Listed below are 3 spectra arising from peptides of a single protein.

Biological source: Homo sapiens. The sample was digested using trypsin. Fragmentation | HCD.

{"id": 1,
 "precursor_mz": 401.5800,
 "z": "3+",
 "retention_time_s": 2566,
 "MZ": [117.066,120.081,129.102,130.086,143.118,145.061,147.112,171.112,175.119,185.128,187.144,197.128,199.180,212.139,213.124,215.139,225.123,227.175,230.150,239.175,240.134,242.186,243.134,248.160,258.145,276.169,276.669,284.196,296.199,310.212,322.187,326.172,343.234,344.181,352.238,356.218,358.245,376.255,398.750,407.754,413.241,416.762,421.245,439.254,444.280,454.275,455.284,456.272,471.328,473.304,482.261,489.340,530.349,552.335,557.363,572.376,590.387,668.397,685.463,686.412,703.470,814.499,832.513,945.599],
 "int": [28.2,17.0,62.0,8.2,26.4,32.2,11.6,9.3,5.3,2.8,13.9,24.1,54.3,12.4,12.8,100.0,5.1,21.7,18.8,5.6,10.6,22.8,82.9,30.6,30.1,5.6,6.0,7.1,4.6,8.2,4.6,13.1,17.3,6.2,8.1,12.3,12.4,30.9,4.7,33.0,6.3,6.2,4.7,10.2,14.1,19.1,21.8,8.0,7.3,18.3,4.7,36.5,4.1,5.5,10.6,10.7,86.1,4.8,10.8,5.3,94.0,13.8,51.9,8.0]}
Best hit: SGLLEITLKTK (confidence 90%)
Ion assignments: 215.14: internal-IT, 703.47: y6, 590.39: y5, 243.13: internal-LE, 129.10: y1-H2O, 199.18: internal-LL-CO, 832.51: y7, 489.34: y4, 407.75: y7-H2O++, 145.06: b2, 376.26: y3, 248.16: y2, 258.15: b3, 117.07: a2, 143.12: internal-GL-CO, 197.13: internal-IT-H2O, 242.19: internal-LK, 227.18: internal-LL, 230.15: a3, 473.30: y8++, 343.23: y6-H2O++, 444.28: internal-TLKT, 187.14: internal-IT-CO, 814.50: y7-H2O, 326.17: internal-EIT-H2O, 358.25: y3-H2O, 356.22: internal-LLE, 147.11: y1, 685.46: y6-H2O, 572.38: y5-H2O, 240.13: b3-H2O, 171.11: internal-GL, 130.09: y1-NH3, 352.24: y6++, 945.60: y8, 471.33: y4-H2O, 284.20: internal-GLL, 413.24: internal-GLLE, 416.76: y7++, 344.18: internal-EIT, 225.12: internal-LE-H2O, 482.26: b5-H2O

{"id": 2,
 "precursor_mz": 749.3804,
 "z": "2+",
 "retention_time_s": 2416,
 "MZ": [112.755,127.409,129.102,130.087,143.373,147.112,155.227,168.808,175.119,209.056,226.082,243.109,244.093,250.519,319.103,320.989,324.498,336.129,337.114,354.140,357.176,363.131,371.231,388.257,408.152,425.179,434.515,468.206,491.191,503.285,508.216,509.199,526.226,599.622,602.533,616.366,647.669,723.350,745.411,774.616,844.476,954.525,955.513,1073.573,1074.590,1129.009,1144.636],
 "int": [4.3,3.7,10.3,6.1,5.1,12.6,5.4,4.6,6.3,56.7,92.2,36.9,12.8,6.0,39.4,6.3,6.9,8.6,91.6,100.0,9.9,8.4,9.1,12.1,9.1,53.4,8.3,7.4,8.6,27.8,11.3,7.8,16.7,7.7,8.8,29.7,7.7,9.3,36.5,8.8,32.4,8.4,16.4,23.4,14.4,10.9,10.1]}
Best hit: (-17.03)-QNQATQVELDQLK (confidence 99%)
Ion assignments: 354.14: b3, 226.08: b2, 337.11: b3-NH3, 209.06: b2-NH3, 425.18: b4, 243.11: internal-NQ, 745.41: y6, 844.48: y7, 616.37: y5, 503.29: y4, 1073.57: y9, 526.23: b5, 955.51: y8-NH3, 244.09: internal-DQ, 147.11: y1, 388.26: y3, 508.22: b5-H2O, 129.10: y1-H2O, 1144.64: y10, 357.18: internal-QVE, 408.15: b4-NH3, 371.23: y3-NH3, 336.13: b3-H2O, 954.53: y8-H2O, 509.20: b5-NH3, 130.09: y1-NH3

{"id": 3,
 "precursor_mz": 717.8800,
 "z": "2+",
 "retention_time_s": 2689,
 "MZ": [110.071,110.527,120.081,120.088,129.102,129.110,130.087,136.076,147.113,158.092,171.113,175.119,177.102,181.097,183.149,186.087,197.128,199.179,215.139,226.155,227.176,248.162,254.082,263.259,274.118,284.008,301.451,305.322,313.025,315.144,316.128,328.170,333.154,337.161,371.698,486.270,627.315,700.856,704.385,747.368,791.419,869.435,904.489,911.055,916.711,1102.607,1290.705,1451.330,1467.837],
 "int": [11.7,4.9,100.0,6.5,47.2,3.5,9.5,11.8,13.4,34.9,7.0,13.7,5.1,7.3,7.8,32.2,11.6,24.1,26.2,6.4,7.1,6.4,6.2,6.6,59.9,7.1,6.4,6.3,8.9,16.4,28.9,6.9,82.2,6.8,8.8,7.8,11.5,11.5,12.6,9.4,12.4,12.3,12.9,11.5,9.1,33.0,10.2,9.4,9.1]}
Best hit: NAFPTLSPMVVMK (confidence 99%)
Ion assignments: 120.08: imm F, 333.15: b3, 129.10: y1-H2O, 158.09: a2, 1102.61: y10, 186.09: b2, 316.13: b3-NH3, 215.14: internal-TL, 315.14: b3-H2O, 147.11: y1, 904.49: y8, 704.39: y6, 791.42: y7, 197.13: internal-TL-H2O, 627.32: b6-NH3, 130.09: y1-NH3, 328.17: internal-PMV

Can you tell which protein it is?
CLOCK-interacting pacemaker (CIPC, Q9C0C6).

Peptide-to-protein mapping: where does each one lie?
NAFPTLSPMVVMK (84-96), SGLLEITLKTK (327-337), QNQATQVELDQLK (342-354).

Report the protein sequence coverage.
The sequence coverage is 37 of 399 residues, equal to 9%.